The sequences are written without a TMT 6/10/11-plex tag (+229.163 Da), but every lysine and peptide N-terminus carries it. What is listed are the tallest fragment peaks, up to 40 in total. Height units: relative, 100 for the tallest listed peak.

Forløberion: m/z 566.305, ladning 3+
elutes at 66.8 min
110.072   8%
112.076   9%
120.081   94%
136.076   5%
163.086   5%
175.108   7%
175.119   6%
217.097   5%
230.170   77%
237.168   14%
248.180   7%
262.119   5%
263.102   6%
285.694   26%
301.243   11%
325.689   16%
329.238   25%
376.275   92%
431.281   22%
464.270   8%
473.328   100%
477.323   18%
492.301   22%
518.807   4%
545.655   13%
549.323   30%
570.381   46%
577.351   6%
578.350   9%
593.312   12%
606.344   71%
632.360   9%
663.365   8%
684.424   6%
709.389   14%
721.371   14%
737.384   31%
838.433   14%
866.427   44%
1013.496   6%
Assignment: VYNMEFNPPK
Conf.: 99%
PTMs: only the fixed ones
Monoisotopic mass: 1695.9060 Da
Backbone bonds with an ion: 9 of 9
Identified fragments:
110.072   8% <?>
112.076   9% <?>
120.081   94% <immonium F>
136.076   5% <immonium Y>
163.086   5% <?>
175.108   7% <?>
175.119   6% <?>
217.097   5% <?>
230.170   77% <cleaved tag>
237.168   14% <y2^2>
248.180   7% <?>
262.119   5% <FN internal>
263.102   6% <?>
285.694   26% <y3^2>
301.243   11% <a1>
325.689   16% <?>
329.238   25% <b1>
376.275   92% <y1>
431.281   22% <?>
464.270   8% <?>
473.328   100% <y2>
477.323   18% <?>
492.301   22% <b2>
518.807   4% <?>
545.655   13% <?>
549.323   30% <?>
570.381   46% <y3>
577.351   6% <?>
578.350   9% <a3>
593.312   12% <?>
606.344   71% <b3>
632.360   9% <?>
663.365   8% <?>
684.424   6% <y4>
709.389   14% <a4>
721.371   14% <?>
737.384   31% <b4>
838.433   14% <a5>
866.427   44% <b5>
1013.496   6% <b6>

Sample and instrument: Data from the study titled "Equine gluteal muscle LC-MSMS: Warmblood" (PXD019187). The sample derives from Equus caballus. The sample: strain: Warmblood; material: gluteus medius muscle; mixed groups: myofibrillar myopathy and control horses in one TMT10 set; extract: RIPA buffer protein extract, tryptic peptides. The peptides come from proteins digested with trypsin. Note that the instrument was Q Exactive HF.